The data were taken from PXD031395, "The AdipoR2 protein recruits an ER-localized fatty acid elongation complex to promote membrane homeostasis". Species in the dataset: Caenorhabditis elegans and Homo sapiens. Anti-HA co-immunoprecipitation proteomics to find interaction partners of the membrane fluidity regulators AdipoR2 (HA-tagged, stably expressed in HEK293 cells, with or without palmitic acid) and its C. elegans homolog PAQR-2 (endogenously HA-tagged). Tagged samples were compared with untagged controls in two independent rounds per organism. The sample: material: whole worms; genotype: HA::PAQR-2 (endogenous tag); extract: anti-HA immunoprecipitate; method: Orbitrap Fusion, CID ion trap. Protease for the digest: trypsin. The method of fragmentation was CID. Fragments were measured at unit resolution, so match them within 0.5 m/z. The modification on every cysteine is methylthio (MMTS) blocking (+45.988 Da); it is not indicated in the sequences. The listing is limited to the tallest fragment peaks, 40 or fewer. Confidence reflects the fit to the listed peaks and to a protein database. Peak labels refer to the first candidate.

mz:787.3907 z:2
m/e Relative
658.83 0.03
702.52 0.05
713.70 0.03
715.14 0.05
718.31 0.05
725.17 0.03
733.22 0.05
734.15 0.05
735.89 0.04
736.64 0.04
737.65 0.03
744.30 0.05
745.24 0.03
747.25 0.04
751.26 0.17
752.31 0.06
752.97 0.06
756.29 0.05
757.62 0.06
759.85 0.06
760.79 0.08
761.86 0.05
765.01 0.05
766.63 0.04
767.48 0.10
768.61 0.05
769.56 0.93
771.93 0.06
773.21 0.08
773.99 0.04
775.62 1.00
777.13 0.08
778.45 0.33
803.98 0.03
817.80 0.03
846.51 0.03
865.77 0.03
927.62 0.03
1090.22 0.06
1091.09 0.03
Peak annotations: b7 = 775.62 | precursor-H2O²⁺ = 778.45
Shortlist:
#1 GVITLYQQFEVCK: 45%
#2 AVDHATNRTQFGEK: 5%
The fragments do not clearly separate these candidates.